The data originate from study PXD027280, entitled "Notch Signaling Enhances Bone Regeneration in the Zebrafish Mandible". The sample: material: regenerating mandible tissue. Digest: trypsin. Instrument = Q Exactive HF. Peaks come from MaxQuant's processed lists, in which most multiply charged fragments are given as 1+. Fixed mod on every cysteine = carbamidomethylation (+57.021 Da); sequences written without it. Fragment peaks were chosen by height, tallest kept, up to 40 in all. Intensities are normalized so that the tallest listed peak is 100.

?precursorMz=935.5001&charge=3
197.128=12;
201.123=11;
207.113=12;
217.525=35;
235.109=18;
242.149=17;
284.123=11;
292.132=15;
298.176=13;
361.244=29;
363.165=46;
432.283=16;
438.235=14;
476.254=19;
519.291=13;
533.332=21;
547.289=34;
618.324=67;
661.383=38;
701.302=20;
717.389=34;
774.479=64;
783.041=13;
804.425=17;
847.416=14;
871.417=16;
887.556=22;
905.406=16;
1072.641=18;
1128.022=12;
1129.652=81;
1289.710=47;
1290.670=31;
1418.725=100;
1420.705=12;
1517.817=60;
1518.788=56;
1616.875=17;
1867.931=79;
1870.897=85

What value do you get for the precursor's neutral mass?
Result 2803.478 Da; calc: (m/z − 1.00728) × 3.

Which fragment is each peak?
361.244 -> y3, 432.283 -> y4, 533.332 -> y5, 661.383 -> y6, 774.479 -> y7, 887.556 -> y8, 1072.641 -> y10, 1129.652 -> y11, 1289.710 -> y12, 1418.725 -> y13, 1517.817 -> y14, 1616.875 -> y15, 235.109 -> b2, 363.165 -> b3, 476.254 -> b4, 547.289 -> b5, 618.324 -> b6, 717.389 -> b7, 804.425 -> b8, 207.113 -> a2, 519.291 -> a5, 201.123 -> internal SL, 242.149 -> internal QL, 292.132 -> internal YQ, 298.176 -> internal PSL

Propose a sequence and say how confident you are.
AYQLAAVSSPSLVVECGGQIIQTATIK
Posterior probability: 0.99

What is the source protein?
Myoferlin (myofl, A0A8N7T5L8), residues 1311 to 1337.